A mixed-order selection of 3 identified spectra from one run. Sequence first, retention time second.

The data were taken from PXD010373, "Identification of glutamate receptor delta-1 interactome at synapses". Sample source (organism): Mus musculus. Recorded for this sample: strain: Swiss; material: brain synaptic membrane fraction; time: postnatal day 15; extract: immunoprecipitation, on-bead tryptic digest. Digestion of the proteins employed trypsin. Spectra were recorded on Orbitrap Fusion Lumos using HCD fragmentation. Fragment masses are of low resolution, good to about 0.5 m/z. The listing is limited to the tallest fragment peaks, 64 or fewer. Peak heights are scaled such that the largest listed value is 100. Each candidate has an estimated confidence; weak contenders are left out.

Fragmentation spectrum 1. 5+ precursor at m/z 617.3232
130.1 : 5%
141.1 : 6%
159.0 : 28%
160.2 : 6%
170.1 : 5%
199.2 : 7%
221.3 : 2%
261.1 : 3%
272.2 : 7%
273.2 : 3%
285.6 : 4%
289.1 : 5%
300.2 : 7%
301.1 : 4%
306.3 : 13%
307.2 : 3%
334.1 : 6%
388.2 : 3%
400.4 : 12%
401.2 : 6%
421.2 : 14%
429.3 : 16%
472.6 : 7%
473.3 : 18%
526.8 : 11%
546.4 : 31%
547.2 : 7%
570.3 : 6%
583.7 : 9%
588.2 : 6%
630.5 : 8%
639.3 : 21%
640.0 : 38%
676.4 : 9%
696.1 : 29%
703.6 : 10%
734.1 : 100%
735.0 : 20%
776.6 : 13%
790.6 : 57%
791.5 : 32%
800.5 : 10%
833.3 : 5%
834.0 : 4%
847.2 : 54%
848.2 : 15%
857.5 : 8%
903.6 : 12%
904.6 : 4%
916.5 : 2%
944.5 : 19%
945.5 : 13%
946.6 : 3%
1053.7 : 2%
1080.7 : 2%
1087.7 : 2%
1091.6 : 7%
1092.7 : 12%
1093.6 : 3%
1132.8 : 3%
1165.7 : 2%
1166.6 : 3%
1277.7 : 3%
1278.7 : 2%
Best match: RNETSVIDHIGEDLLIWFSGPGEEKLK (99%)
Fragment ions:
130.1 : 5% <y1-17>
141.1 : 6% <n/a>
159.0 : 28% <imm. W>
160.2 : 6% <n/a>
170.1 : 5% <n/a>
199.2 : 7% <n/a>
221.3 : 2% <n/a>
261.1 : 3% <n/a>
272.2 : 7% <n/a>
273.2 : 3% <n/a>
285.6 : 4% <n/a>
289.1 : 5% <n/a>
300.2 : 7% <n/a>
301.1 : 4% <n/a>
306.3 : 13% <n/a>
307.2 : 3% <n/a>
334.1 : 6% <n/a>
388.2 : 3% <y3>
400.4 : 12% <b3>
401.2 : 6% <n/a>
421.2 : 14% <n/a>
429.3 : 16% <y8(2+)>
472.6 : 7% <n/a>
473.3 : 18% <n/a>
526.8 : 11% <b9(2+)>
546.4 : 31% <y10(2+)>
547.2 : 7% <n/a>
570.3 : 6% <b5-18>
583.7 : 9% <b10(2+)>
588.2 : 6% <b5>
630.5 : 8% <n/a>
639.3 : 21% <y11(2+)>
640.0 : 38% <n/a>
676.4 : 9% <b12(2+)>
696.1 : 29% <y12(2+)>
703.6 : 10% <y6>
734.1 : 100% <b13(2+)>
735.0 : 20% <n/a>
776.6 : 13% <n/a>
790.6 : 57% <b14(2+)>
791.5 : 32% <n/a>
800.5 : 10% <y7 or b7>
833.3 : 5% <n/a>
834.0 : 4% <n/a>
847.2 : 54% <b15(2+)>
848.2 : 15% <n/a>
857.5 : 8% <y8>
903.6 : 12% <b16(2+)>
904.6 : 4% <n/a>
916.5 : 2% <n/a>
944.5 : 19% <y9>
945.5 : 13% <y9 13C>
946.6 : 3% <n/a>
1053.7 : 2% <n/a>
1080.7 : 2% <n/a>
1087.7 : 2% <n/a>
1091.6 : 7% <y10>
1092.7 : 12% <n/a>
1093.6 : 3% <n/a>
1132.8 : 3% <n/a>
1165.7 : 2% <b10>
1166.6 : 3% <n/a>
1277.7 : 3% <y11>
1278.7 : 2% <y11 13C>
RT: 95.1 min

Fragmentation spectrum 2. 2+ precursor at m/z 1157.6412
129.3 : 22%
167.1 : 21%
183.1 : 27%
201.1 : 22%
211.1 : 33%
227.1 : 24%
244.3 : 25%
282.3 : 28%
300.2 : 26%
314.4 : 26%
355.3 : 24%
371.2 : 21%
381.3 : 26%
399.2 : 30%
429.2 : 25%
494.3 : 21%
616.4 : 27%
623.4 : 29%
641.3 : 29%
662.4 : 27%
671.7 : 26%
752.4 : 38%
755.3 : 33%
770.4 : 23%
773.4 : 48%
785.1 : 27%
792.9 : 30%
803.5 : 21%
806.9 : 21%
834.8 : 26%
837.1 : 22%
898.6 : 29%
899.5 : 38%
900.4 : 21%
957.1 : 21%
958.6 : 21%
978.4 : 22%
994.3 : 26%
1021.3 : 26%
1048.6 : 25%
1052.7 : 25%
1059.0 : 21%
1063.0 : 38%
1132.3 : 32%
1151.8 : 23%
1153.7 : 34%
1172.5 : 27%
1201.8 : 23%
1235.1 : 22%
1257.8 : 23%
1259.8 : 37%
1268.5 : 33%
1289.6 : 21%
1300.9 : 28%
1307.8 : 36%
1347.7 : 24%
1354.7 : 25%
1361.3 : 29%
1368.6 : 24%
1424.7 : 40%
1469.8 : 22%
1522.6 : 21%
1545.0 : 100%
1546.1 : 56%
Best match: VVTVLEEPFVMVSENVLGKPK (99%)
Fragment ions:
129.3 : 22% <n/a>
167.1 : 21% <n/a>
183.1 : 27% <n/a>
201.1 : 22% <n/a>
211.1 : 33% <n/a>
227.1 : 24% <y2-17>
244.3 : 25% <y2>
282.3 : 28% <b3-18>
300.2 : 26% <b3>
314.4 : 26% <n/a>
355.3 : 24% <n/a>
371.2 : 21% <a4>
381.3 : 26% <b4-18>
399.2 : 30% <b4>
429.2 : 25% <y4>
494.3 : 21% <b5-18>
616.4 : 27% <n/a>
623.4 : 29% <b6-18 or y6-18>
641.3 : 29% <b6 or y6>
662.4 : 27% <n/a>
671.7 : 26% <n/a>
752.4 : 38% <b7-18>
755.3 : 33% <y7>
770.4 : 23% <b7>
773.4 : 48% <y14(2+)>
785.1 : 27% <n/a>
792.9 : 30% <n/a>
803.5 : 21% <n/a>
806.9 : 21% <n/a>
834.8 : 26% <n/a>
837.1 : 22% <n/a>
898.6 : 29% <n/a>
899.5 : 38% <n/a>
900.4 : 21% <n/a>
957.1 : 21% <n/a>
958.6 : 21% <y17(2+)>
978.4 : 22% <n/a>
994.3 : 26% <n/a>
1021.3 : 26% <n/a>
1048.6 : 25% <n/a>
1052.7 : 25% <n/a>
1059.0 : 21% <n/a>
1063.0 : 38% <n/a>
1132.3 : 32% <n/a>
1151.8 : 23% <n/a>
1153.7 : 34% <n/a>
1172.5 : 27% <n/a>
1201.8 : 23% <n/a>
1235.1 : 22% <n/a>
1257.8 : 23% <n/a>
1259.8 : 37% <n/a>
1268.5 : 33% <n/a>
1289.6 : 21% <n/a>
1300.9 : 28% <n/a>
1307.8 : 36% <n/a>
1347.7 : 24% <n/a>
1354.7 : 25% <n/a>
1361.3 : 29% <n/a>
1368.6 : 24% <n/a>
1424.7 : 40% <n/a>
1469.8 : 22% <n/a>
1522.6 : 21% <n/a>
1545.0 : 100% <y14>
1546.1 : 56% <y14 13C>
RT: 91.3 min

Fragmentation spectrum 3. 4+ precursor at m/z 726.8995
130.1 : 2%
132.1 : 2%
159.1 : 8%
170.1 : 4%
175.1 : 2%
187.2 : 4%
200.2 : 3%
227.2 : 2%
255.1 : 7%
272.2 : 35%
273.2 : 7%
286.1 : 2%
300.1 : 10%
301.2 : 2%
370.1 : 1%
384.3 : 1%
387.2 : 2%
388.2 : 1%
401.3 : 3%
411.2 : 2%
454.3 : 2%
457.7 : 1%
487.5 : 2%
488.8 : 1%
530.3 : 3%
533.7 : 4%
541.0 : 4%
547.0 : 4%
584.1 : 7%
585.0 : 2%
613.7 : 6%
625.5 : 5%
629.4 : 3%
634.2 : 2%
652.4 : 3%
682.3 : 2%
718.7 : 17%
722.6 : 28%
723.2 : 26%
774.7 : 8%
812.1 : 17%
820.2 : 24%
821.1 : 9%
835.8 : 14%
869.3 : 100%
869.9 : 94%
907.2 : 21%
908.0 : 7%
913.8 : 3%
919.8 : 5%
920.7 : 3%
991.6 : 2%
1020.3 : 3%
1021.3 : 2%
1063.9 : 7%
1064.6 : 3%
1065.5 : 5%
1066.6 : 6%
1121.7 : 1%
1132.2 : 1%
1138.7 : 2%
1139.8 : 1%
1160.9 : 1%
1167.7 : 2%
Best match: WITALGHSSGKQPPDRTTLTQVEIIR (99%)
Fragment ions:
130.1 : 2% <n/a>
132.1 : 2% <n/a>
159.1 : 8% <n/a>
170.1 : 4% <n/a>
175.1 : 2% <n/a>
187.2 : 4% <n/a>
200.2 : 3% <n/a>
227.2 : 2% <n/a>
255.1 : 7% <n/a>
272.2 : 35% <a2>
273.2 : 7% <n/a>
286.1 : 2% <n/a>
300.1 : 10% <b2>
301.2 : 2% <n/a>
370.1 : 1% <n/a>
384.3 : 1% <n/a>
387.2 : 2% <n/a>
388.2 : 1% <n/a>
401.3 : 3% <n/a>
411.2 : 2% <n/a>
454.3 : 2% <b4-18>
457.7 : 1% <n/a>
487.5 : 2% <n/a>
488.8 : 1% <n/a>
530.3 : 3% <y4>
533.7 : 4% <n/a>
541.0 : 4% <n/a>
547.0 : 4% <n/a>
584.1 : 7% <n/a>
585.0 : 2% <n/a>
613.7 : 6% <n/a>
625.5 : 5% <n/a>
629.4 : 3% <y5>
634.2 : 2% <n/a>
652.4 : 3% <n/a>
682.3 : 2% <b13(2+)>
718.7 : 17% <n/a>
722.6 : 28% <n/a>
723.2 : 26% <y12(2+)>
774.7 : 8% <n/a>
812.1 : 17% <y22(3+)>
820.2 : 24% <y14(2+)>
821.1 : 9% <n/a>
835.8 : 14% <y23(3+) or b23(3+)>
869.3 : 100% <y24(3+)>
869.9 : 94% <n/a>
907.2 : 21% <y25(3+)>
908.0 : 7% <n/a>
913.8 : 3% <n/a>
919.8 : 5% <n/a>
920.7 : 3% <n/a>
991.6 : 2% <n/a>
1020.3 : 3% <y18(2+)>
1021.3 : 2% <n/a>
1063.9 : 7% <y19(2+)>
1064.6 : 3% <n/a>
1065.5 : 5% <n/a>
1066.6 : 6% <n/a>
1121.7 : 1% <n/a>
1132.2 : 1% <n/a>
1138.7 : 2% <n/a>
1139.8 : 1% <n/a>
1160.9 : 1% <n/a>
1167.7 : 2% <n/a>
RT: 49.8 min